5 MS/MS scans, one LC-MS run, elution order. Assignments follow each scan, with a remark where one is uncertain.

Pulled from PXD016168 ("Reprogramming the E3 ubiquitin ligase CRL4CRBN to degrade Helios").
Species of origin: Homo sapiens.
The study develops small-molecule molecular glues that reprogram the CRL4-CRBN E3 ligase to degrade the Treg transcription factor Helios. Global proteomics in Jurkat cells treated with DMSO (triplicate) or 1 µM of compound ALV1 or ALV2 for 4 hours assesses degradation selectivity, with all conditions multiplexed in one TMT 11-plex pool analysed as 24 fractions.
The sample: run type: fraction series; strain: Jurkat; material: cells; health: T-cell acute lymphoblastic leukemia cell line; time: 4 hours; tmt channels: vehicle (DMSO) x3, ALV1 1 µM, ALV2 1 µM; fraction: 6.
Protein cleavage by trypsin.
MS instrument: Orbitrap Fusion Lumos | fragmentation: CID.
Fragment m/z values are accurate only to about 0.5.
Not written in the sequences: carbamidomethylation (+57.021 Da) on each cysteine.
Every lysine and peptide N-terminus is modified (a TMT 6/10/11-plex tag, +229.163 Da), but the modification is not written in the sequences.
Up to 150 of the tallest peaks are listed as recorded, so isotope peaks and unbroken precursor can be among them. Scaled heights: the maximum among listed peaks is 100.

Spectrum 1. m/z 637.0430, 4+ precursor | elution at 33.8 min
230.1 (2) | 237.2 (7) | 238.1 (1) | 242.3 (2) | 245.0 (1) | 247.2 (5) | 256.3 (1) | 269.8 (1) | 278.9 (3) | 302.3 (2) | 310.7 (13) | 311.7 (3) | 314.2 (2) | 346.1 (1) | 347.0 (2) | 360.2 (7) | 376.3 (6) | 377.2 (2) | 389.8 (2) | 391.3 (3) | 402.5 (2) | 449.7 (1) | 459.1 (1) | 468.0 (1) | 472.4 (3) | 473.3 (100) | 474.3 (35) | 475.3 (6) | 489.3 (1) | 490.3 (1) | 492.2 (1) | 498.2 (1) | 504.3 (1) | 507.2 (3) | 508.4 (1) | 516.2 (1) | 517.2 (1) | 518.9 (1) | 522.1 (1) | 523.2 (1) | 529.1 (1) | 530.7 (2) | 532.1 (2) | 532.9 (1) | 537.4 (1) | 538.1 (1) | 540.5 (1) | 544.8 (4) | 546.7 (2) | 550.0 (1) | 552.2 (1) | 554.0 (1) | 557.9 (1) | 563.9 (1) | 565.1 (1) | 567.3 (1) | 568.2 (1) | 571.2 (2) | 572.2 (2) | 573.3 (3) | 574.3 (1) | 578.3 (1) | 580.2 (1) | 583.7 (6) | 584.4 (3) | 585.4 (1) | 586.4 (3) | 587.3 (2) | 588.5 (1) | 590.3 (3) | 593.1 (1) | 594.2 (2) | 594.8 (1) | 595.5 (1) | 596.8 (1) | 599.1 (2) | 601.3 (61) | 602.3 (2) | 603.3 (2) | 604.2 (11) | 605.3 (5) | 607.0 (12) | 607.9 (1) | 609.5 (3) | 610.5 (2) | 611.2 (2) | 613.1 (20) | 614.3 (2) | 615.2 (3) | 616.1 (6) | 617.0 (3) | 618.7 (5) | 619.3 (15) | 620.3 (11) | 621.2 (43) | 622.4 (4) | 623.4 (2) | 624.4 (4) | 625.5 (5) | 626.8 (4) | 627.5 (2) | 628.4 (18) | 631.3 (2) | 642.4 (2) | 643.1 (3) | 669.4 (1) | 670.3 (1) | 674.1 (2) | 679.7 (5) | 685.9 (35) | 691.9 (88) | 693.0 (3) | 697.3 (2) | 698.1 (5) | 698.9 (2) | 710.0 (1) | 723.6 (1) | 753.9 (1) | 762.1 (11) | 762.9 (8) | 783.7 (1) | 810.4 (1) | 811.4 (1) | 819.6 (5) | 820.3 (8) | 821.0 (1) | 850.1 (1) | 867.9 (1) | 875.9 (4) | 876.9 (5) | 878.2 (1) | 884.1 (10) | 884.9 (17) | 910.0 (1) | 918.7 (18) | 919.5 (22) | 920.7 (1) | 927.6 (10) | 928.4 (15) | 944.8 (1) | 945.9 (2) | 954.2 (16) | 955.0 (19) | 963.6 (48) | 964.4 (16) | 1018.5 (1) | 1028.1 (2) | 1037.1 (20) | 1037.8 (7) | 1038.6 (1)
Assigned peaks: no ion series assigned
Plausible peptides: no reliable match
Observed mass: 2544.143 Da

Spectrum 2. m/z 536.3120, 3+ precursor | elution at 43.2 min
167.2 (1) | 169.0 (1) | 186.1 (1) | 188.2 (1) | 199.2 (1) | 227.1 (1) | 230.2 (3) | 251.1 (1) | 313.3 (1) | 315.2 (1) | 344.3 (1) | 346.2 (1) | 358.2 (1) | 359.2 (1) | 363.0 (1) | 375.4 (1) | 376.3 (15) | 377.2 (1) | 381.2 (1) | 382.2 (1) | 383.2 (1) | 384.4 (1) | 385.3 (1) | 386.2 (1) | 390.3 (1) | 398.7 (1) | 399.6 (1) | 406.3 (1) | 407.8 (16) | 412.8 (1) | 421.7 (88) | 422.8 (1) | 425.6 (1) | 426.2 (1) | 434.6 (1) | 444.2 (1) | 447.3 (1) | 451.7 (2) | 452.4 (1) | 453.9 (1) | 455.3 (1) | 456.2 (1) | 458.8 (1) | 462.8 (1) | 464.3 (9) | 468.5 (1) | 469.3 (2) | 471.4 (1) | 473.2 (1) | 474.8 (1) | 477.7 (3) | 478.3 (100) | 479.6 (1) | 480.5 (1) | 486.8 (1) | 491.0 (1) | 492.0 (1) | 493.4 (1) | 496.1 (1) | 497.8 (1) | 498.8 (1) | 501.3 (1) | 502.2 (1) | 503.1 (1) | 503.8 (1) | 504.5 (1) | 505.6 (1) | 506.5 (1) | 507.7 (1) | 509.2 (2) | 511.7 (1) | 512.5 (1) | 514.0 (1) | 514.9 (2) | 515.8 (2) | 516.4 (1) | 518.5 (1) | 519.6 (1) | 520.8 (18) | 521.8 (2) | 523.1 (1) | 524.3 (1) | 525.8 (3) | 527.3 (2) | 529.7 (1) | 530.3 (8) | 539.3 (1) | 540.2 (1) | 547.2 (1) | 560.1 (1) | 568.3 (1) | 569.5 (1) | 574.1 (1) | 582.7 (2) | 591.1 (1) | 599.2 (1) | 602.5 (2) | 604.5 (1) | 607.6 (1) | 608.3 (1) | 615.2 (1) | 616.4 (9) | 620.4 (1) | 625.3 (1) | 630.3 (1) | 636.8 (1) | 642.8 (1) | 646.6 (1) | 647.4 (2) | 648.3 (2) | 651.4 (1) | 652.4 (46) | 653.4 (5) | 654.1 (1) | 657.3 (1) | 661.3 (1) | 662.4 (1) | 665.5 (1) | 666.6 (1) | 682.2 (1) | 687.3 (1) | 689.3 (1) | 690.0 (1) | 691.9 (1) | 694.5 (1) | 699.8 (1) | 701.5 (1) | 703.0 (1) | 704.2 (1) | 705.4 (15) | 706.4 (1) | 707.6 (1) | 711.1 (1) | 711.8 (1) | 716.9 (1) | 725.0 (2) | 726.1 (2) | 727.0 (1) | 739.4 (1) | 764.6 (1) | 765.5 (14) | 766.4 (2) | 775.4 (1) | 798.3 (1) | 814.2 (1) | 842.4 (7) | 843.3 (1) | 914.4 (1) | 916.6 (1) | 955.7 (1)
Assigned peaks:
376.3  y1
652.4  y3
765.5  y4
230.2  b2(2+)
842.4  b6
421.7  b6(2+)
478.3  b7(2+)
616.4  b9(2+)
530.3  precursor-18(3+)
377.2  y1 iso1
653.4  y3 iso1
766.4  y4 iso1
843.3  b6 iso1
Plausible peptides:
  NDGQPTLYLK (likely, 80%)
Observed mass: 1605.914 Da

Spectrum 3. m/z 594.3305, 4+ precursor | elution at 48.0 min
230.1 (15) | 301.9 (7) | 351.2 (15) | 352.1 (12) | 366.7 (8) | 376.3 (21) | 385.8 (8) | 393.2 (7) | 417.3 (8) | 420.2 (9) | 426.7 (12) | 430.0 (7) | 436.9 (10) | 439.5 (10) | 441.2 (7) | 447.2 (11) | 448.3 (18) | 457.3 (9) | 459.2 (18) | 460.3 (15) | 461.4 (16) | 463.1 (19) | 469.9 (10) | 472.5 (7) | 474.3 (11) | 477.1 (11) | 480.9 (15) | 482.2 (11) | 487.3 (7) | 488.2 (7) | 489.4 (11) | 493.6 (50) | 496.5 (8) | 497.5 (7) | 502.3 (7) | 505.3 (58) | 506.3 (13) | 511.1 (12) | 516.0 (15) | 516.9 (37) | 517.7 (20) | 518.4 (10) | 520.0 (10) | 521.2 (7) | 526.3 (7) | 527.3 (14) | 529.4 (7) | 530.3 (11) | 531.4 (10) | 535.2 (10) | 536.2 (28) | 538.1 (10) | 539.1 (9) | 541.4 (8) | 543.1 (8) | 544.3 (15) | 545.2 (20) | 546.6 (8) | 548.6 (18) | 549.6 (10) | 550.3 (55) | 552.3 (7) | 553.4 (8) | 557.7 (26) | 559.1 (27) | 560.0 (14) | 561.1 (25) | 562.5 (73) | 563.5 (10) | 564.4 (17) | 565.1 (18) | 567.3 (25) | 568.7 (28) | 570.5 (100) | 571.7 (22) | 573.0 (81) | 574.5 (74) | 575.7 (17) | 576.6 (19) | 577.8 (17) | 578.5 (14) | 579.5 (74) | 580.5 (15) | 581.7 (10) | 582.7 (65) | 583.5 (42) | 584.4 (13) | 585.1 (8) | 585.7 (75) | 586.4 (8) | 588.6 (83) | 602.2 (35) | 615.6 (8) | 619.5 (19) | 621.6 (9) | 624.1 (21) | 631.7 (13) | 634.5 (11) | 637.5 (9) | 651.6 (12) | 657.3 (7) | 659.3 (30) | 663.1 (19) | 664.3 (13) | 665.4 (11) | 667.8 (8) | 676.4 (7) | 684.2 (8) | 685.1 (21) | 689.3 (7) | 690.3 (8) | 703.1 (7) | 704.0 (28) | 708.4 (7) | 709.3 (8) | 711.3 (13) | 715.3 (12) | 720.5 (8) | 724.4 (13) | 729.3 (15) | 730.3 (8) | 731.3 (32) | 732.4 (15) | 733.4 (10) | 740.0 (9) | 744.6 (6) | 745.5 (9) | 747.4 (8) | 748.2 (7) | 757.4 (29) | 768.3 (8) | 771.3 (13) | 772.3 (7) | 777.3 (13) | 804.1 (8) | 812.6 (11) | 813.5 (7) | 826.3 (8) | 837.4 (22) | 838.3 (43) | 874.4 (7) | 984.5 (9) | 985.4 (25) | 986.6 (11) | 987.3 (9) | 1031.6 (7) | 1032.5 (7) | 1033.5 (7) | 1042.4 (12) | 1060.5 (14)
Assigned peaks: no ion series assigned
Plausible peptides: not identified
Observed mass: 2373.293 Da

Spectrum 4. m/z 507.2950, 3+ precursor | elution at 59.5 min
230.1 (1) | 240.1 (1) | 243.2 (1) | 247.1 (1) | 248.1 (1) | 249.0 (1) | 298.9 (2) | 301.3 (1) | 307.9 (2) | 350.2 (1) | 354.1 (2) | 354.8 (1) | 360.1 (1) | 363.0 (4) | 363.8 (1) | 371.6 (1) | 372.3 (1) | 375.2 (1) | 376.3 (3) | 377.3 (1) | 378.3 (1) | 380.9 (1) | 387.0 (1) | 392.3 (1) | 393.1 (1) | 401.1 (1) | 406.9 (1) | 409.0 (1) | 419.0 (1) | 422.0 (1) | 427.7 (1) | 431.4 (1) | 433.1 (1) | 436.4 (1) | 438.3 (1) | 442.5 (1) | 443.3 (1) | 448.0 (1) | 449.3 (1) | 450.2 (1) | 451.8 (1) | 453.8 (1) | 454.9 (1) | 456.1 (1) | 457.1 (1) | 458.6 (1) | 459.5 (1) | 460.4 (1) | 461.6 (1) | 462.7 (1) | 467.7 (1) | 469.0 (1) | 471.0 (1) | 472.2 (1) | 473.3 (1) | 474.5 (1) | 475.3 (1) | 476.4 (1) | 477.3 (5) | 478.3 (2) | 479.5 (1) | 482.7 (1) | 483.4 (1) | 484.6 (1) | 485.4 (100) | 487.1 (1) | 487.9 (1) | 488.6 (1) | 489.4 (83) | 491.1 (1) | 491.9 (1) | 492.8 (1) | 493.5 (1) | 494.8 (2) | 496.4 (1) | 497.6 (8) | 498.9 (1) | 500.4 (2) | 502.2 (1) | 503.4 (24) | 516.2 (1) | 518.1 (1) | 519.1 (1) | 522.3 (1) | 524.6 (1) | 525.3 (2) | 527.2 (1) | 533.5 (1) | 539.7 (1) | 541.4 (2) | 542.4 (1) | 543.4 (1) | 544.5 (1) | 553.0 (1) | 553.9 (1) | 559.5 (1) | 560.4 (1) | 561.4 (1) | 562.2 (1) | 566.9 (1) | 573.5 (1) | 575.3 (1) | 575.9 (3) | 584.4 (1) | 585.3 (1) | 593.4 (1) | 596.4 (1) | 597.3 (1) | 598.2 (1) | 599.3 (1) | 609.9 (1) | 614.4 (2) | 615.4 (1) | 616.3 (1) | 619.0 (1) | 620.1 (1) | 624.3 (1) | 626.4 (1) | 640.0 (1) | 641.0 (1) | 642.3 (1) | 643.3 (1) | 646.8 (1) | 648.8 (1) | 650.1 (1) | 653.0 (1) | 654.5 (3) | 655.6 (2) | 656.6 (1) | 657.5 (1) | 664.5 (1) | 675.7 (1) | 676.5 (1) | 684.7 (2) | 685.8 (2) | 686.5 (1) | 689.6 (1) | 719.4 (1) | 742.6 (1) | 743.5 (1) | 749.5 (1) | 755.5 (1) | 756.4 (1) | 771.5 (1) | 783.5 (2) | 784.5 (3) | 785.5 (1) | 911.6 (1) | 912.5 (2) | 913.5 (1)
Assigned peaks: no ion series assigned
Plausible peptides: no confident match
Observed mass: 1518.863 Da

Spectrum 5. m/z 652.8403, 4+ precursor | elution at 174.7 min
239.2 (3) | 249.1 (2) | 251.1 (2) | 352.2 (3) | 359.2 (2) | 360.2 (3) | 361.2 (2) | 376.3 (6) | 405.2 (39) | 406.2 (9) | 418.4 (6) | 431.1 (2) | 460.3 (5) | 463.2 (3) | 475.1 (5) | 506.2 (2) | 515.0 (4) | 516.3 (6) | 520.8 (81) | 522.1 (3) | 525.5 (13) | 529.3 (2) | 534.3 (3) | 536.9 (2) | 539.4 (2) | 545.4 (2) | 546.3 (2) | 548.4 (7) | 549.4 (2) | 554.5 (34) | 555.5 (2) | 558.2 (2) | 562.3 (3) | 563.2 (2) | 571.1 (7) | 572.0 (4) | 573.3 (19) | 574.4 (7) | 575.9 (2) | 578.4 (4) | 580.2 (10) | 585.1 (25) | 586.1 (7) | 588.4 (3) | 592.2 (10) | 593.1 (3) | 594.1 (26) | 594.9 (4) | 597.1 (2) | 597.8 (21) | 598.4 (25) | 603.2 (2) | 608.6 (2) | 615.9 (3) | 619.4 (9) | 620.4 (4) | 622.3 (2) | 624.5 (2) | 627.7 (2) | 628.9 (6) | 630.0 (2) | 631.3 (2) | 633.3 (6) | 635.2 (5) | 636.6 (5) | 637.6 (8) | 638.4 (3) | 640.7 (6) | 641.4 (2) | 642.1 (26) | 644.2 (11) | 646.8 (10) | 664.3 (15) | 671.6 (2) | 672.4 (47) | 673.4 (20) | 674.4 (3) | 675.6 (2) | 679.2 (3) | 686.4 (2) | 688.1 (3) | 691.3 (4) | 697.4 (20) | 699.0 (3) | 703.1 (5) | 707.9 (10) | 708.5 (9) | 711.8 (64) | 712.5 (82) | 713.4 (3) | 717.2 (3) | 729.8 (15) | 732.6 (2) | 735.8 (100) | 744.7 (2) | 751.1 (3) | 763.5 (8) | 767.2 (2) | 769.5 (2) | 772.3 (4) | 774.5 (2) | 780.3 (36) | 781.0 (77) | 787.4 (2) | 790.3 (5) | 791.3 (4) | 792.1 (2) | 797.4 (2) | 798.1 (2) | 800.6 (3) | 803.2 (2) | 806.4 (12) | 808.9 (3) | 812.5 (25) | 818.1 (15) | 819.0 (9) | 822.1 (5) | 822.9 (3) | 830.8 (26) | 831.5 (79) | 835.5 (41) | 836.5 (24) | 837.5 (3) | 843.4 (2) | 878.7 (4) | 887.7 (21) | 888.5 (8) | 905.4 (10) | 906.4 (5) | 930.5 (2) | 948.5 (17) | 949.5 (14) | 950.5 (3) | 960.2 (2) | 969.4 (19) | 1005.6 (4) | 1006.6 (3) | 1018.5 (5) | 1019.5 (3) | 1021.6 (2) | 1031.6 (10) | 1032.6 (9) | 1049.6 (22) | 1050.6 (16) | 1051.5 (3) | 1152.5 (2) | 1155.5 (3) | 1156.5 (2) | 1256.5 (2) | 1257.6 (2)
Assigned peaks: no ion series assigned
Plausible peptides: unassigned
Observed mass: 2607.332 Da